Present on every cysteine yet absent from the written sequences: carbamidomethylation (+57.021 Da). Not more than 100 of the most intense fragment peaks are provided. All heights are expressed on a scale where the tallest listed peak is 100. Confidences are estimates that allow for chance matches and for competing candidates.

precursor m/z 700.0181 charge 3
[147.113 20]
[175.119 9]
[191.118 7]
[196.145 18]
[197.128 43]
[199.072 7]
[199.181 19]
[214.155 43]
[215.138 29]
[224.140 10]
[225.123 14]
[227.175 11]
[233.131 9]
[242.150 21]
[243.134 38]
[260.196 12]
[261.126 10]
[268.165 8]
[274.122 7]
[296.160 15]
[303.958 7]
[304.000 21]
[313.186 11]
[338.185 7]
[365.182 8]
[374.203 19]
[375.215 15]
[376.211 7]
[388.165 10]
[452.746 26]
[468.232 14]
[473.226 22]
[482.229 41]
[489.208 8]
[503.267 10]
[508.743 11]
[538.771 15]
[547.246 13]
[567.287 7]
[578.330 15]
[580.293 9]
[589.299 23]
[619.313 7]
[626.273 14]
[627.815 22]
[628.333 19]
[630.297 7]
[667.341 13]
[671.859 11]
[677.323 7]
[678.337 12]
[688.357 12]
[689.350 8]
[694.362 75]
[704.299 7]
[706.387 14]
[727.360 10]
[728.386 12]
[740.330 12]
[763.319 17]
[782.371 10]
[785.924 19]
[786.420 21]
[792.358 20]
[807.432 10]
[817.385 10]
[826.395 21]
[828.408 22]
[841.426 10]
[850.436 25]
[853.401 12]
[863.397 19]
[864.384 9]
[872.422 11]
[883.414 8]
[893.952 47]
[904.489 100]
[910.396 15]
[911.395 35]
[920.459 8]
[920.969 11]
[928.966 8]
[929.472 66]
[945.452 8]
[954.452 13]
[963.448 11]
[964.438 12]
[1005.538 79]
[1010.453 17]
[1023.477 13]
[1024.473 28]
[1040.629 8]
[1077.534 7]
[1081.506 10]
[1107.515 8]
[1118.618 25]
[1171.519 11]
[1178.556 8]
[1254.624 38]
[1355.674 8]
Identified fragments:
y1 +K 147.113
y6 727.360
y7 +T 828.408
y11 1254.624
y11²⁺ 627.815
y12 +T 1355.674
y12²⁺ 678.337
y16³⁺ 619.313
b2 +LE 243.134
b5 +ICN 630.297
y15-NH3²⁺ 863.397
b2-H2O 225.123
a2 215.138
Best hit: LEICNLTPDTLTSDSYKK
Estimated probability: 90%
Mods: only the fixed ones
Elemental formula: C90H148N22O33S
Calculated monoisotopic mass: 2097.0300 Da
Mass error: +1.2 ppm
Matched intensity: 14%
Bonds covered: 7 of 17
Protein: Calpain-2 catalytic subunit (CAPN2, Q27971)
Neutral mass: 2097.032 Da
Order not shown by the fragments: L1-E2, I3-N5, P8-L11, S13-K17
Apparently also in the isolation window: IIM[Oxidation]LFTDGGEER (2+), giving y1 175.119, b2 227.175, y5 547.246, y7 763.319, b7 850.436, y8 910.396, y9 1023.477

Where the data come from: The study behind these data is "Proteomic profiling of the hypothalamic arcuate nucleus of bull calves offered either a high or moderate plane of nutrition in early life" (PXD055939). Derived from Bos taurus. Recorded for this sample: material: hypothalamic arcuate nucleus. Digestion of the proteins employed trypsin. Run on Q Exactive HF, fragmented with HCD.